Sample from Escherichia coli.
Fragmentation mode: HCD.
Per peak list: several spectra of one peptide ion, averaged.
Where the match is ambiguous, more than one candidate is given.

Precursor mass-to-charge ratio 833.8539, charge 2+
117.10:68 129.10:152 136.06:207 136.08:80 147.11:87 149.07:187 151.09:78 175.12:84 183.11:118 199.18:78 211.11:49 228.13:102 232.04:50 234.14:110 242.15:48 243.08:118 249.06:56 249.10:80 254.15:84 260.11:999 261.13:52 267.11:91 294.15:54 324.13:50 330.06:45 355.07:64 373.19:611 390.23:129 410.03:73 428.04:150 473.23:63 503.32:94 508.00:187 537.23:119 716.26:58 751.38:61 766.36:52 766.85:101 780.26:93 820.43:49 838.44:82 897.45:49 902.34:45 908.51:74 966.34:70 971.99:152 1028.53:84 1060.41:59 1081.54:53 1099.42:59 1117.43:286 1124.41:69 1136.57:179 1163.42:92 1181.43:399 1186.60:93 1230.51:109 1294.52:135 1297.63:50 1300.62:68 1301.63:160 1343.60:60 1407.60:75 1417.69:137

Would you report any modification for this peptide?
Yes. What should be reported: phosphorylation on Y9 and oxidation on M13.

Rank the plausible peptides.
MQLIGGTWY[Phospho]GGEM[Oxidation]K (confidence 99%)

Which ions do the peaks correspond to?
129.10: y1-H2O | 136.08: imm. Y | 147.11: y1 | 228.13: int. IGG | 243.08: b2-NH3 | 260.11: b2 | 294.15: y2 | 373.19: b3 | 473.23: y5-CH4SO | 537.23: y5 | 716.26: y6-CH4SO | 780.26: y6 | 902.34: y7-CH4SO | 966.34: y7 | 1060.41: y9-CH4SO | 1117.43: y10-CH4SO | 1124.41: y9 | 1163.42: y10-H2O | 1181.43: y10 | 1230.51: y11-CH4SO | 1294.52: y11 | 1343.60: y12-CH4SO | 1407.60: y12

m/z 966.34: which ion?
The annotation at m/z 966.34 is y7, which stands for the last 7 residues (WYGGEMK), charge 1+.

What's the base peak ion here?
You are looking at b2 at m/z 260.11, which corresponds to the first 2 residues (MQ), charge 1+.

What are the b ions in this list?
b2 and b3.

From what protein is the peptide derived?
Phosphoenolpyruvate carboxykinase (ATP) (pckA, P22259), residues 199 to 212.